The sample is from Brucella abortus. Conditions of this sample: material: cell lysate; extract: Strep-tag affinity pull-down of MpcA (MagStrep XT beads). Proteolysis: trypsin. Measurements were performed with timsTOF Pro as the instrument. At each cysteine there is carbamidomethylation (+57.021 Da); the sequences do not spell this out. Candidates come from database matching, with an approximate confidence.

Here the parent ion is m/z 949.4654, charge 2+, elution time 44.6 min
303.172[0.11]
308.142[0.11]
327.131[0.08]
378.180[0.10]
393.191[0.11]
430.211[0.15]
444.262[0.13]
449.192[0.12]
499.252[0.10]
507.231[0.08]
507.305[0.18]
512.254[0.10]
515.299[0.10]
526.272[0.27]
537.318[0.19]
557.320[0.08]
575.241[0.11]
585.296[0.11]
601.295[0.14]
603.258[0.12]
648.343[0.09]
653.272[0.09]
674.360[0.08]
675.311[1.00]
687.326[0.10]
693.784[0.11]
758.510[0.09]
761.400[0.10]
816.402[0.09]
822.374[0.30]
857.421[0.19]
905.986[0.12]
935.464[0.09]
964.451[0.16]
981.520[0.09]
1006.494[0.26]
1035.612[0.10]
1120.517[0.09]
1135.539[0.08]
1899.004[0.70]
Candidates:
* ALMNLGYEALFPAEACK: 99%
Mods: only the fixed ones
Precursor error: +2.6 ppm
Explained intensity: 35%
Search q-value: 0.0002
Protein match: Ribonucleoside-diphosphate reductase subunit beta (nrdF, Q577C9)
Protein's organism: Brucella abortus
Measured neutral mass: 1896.916 Da
Stretches of unproven order: A1-N4, L5-Y7, P12-E14, A15-K17
Peak identities: 378.180 [y3] | 430.211 [b4] | 526.272 [b5-NH3] | 675.311 [y6] | 822.374 [y7] | 935.464 [y8] | 1006.494 [y9] | 1135.539 [y10]